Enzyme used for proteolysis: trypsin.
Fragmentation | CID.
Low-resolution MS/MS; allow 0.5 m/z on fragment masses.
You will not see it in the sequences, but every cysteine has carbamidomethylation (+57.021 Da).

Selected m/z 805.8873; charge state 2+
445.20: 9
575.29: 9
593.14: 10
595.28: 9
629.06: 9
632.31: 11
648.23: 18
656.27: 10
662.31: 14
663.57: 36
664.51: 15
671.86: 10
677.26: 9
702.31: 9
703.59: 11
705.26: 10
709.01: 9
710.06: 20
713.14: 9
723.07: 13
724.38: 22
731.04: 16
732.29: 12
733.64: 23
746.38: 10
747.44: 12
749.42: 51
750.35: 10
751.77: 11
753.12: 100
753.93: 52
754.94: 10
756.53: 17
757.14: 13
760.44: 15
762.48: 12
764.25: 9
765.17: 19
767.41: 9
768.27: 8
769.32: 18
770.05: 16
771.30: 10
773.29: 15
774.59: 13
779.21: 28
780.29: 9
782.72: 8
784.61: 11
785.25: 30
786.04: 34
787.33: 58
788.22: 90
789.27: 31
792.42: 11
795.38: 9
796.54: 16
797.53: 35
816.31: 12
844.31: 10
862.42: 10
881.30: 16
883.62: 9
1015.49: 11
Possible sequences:
1) ESTTGCLISSNQVSK, 90%
PTMs: only the fixed ones | Precursor error: -1.1 ppm | Share of listed intensity explained: 8% | Bonds covered: 3 of 14 | Precursor neutral mass: 1609.760 Da | Order taken from the database: E1-I8, N11-K15
What each peak is: 749.42 [y7]; 662.31 [y6]; 750.35 [y7 isotope]; 862.42 [y8 or b8]; 575.29 [y5]